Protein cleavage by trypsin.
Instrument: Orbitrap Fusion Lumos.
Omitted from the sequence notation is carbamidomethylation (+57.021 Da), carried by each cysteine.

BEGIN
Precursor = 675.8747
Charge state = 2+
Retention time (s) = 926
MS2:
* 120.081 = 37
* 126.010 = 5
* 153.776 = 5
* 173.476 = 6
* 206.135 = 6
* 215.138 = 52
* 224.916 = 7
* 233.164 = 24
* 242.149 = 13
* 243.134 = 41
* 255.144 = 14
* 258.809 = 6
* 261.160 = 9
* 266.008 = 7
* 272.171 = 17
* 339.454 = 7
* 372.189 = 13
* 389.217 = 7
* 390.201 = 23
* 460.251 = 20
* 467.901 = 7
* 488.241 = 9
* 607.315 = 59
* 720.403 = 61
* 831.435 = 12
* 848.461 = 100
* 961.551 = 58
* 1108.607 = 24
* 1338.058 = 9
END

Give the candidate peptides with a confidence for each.
EFLIQIFSTPR [85%]; else ELFIQIFSTPR [15%]
These differ by one swap of neighbours.

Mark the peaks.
{"imm F": 120.08, "int FL-CO": 233.16, "int IQ": 242.15, "y2-NH3": 255.14, "int FL": 261.16, "y2": 272.17, "b3-H2O": 372.19, "int QIF": 389.22, "b3": 390.20, "y4": 460.25, "y5": 607.32, "y6": 720.40, "y7-NH3": 831.44, "y7": 848.46, "y8": 961.55}

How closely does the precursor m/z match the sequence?
That is an error of +0.4 ppm, since the calculated m/z is 675.8744.

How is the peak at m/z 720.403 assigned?
That's y6 at m/z 720.403, in other words the last 6 residues (IFSTPR), charge 1+.

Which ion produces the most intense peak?
For m/z 848.461, the assignment is y7: the last 7 residues (QIFSTPR), charge 1+.

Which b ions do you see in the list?
b3.